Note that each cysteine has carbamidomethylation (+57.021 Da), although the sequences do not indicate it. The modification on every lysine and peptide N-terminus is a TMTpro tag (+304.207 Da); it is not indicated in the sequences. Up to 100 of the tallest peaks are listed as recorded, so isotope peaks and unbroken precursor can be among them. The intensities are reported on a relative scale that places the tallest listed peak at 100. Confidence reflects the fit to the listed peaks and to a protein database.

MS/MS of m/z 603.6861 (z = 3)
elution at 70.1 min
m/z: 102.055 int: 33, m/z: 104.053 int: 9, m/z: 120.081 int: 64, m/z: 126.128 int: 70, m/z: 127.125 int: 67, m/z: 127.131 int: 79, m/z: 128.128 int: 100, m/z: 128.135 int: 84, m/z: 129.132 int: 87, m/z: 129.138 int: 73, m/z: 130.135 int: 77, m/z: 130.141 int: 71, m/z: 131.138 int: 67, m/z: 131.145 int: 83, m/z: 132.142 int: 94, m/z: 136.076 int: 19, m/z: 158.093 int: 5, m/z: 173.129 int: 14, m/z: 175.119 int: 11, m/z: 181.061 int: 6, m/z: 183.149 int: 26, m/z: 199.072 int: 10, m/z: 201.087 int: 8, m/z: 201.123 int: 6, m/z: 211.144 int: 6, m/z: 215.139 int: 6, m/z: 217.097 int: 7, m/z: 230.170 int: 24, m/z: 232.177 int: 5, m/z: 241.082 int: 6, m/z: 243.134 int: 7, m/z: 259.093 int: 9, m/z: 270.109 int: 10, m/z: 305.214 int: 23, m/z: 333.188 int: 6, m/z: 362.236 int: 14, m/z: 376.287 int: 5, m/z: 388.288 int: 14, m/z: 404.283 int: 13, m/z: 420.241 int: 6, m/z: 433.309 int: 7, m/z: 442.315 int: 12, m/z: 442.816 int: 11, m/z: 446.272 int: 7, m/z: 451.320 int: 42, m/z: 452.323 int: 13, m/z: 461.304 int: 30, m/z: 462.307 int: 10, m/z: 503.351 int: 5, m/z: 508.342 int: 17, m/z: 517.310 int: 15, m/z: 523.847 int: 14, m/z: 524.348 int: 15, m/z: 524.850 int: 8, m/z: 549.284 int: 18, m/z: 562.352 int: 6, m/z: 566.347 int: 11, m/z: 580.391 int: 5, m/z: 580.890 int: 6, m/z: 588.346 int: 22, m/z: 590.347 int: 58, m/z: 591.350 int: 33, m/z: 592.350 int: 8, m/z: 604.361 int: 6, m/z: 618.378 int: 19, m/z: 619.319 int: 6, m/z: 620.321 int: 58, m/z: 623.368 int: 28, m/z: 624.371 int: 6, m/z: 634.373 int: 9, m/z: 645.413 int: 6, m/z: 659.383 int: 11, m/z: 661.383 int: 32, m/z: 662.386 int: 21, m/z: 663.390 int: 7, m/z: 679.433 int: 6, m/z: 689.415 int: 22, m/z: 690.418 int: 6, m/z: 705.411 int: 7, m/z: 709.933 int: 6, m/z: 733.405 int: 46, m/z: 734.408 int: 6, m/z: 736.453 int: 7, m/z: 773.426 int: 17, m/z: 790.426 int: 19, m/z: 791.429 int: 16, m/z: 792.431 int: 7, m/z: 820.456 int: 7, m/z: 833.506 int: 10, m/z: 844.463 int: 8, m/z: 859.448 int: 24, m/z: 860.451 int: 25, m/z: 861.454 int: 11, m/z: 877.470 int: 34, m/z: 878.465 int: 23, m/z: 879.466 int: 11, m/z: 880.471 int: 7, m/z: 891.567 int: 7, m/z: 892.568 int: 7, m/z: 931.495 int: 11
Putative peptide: VVDAMGVPIDGK (very strong)
Modifications: only the fixed ones
Monoisotopic mass: 1808.0363 Da
Precursor error: +0.1 ppm
Share of listed intensity explained: 56%
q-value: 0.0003
Neutral mass: 1808.036 Da
Residues the ladder does not order: none
Assignments: 451.320 is y1 | 508.342 is y2 | 623.368 is y3 | 736.453 is y4 | 833.506 is y5 | 404.283 is b1 | 503.351 is b2 | 618.378 is b3 | 689.415 is b4 | 820.456 is b5 | 877.470 is b6 | 433.309 is y1-H2O | 376.287 is a1 | 104.053 is Imm-M | 305.214 is tag ion | 126.128 is reporter ion | 127.125 is reporter ion | 127.131 is reporter ion | 128.128 is reporter ion | 128.135 is reporter ion | 129.132 is reporter ion | 129.138 is reporter ion | 130.135 is reporter ion | 130.141 is reporter ion | 131.138 is reporter ion | 131.145 is reporter ion | 132.142 is reporter ion | 452.323 is y1 isotope | 624.371 is y3 isotope | 690.418 is b4 isotope | 878.465 is b6 isotope | 879.466 is b6 2nd isotope
Probably mixed in: DEALFSANAAALASR (3+), giving 175.119 is y1 | 333.188 is y3 | 446.272 is y4 | 517.310 is y5 | 549.284 is b2 | 588.346 is y6 | 620.321 is b3 | 659.383 is y7 | 733.405 is b4 | 773.426 is y8 | 844.463 is y9 | 880.471 is b5 | 931.495 is y10

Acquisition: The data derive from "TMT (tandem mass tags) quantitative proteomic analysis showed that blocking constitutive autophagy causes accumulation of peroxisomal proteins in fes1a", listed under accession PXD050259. Sample: Arabidopsis thaliana. The sample: material: seedlings; medium: MS solid medium. Protease: trypsin. Fragmentation: HCD; instrument: Q Exactive HF.